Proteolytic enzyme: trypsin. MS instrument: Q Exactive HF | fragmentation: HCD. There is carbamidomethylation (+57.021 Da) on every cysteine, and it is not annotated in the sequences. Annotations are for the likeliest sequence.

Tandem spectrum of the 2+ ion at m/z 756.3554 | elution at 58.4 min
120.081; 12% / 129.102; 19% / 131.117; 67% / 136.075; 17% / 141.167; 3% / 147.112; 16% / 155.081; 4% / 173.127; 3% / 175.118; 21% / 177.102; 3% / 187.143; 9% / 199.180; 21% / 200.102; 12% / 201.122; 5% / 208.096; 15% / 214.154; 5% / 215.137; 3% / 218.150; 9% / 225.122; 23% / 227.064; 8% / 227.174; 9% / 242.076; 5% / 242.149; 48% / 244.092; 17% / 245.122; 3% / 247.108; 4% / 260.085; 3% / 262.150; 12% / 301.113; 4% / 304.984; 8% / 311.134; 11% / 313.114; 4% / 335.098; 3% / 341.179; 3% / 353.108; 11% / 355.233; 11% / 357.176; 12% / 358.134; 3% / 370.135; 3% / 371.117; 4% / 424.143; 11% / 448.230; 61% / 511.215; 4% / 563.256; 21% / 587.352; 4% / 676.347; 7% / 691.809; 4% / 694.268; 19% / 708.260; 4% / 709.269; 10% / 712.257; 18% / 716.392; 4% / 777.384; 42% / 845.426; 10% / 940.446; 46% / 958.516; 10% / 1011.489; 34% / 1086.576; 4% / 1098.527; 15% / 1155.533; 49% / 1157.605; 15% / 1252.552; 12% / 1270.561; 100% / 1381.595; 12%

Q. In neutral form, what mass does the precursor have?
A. 1510.696 Da = 2 × (m/z − 1.00728).

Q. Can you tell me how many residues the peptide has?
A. Number of residues: 13.

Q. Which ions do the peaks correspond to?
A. 136.075 [imm. Y] | 175.118 [y1] | 187.143 [internal-TI-CO] | 214.154 [a2] | 215.137 [internal-TI] | 225.122 [b2-NH3] | 242.076 [internal-DGS-H2O] | 242.149 [b2] | 244.092 [internal-QD] | 245.122 [y2-NH3] | 260.085 [internal-DGS] | 262.150 [y2] | 301.113 [internal-QDG] | 357.176 [b3] | 448.230 [y3] | 563.256 [y4] | 676.347 [y5] | 777.384 [y6] | 940.446 [y7] | 1011.489 [y8] | 1098.527 [y9] | 1155.533 [y10] | 1252.552 [y11-H2O] | 1270.561 [y11] | 1381.595 [y12-NH3]

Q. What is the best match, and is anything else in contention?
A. LQDGSAYTIDWSR (prob. 99%)
Further peaks fit a co-eluting peptide: LLQAQLEEQLQAK/2 at m/z 756.42, with 147.112 [y1] | 218.150 [y2] | 227.174 [b2] | 355.233 [b3] | 587.352 [y5] | 716.392 [y6] | 958.516 [y8] | 1086.576 [y9]